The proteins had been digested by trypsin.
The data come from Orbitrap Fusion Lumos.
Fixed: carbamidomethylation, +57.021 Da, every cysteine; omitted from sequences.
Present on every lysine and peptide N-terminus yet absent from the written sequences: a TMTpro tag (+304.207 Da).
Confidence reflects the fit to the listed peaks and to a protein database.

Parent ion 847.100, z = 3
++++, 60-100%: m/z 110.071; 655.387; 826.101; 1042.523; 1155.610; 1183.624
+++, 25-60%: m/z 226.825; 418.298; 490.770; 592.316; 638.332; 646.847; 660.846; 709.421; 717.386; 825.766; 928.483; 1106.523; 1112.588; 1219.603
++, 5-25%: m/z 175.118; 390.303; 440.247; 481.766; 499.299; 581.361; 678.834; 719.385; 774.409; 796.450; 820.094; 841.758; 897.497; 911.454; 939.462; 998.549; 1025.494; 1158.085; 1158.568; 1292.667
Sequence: IYQSTTNAHINTGDGVGM(ox)AIR [possible] / IYQSTTNAHINTGDGVGM(ox)ALR [possible]
Neutral mass: 2538.278 Da
Ions assigned for the first candidate: 110.071 Imm-H, 175.118 y1, 390.303 a1, 418.298 b1, 499.299 y5-64, 581.361 b2, 655.387 y7-64, 660.846 b9^2, 678.834 y13^2, 709.421 b3, 717.386 b10^2, 719.385 y7, 774.409 b11^2, 796.450 b4, 825.766 precursor-64^3, 826.101 precursor-64^3 isotope, 897.497 b5, 928.483 y10-64, 939.462 b15^2, 998.549 b6, 1042.523 y11-64, 1106.523 y11, 1112.588 b7, 1155.610 y12-64, 1183.624 b8, 1219.603 y12, 1292.667 y13-64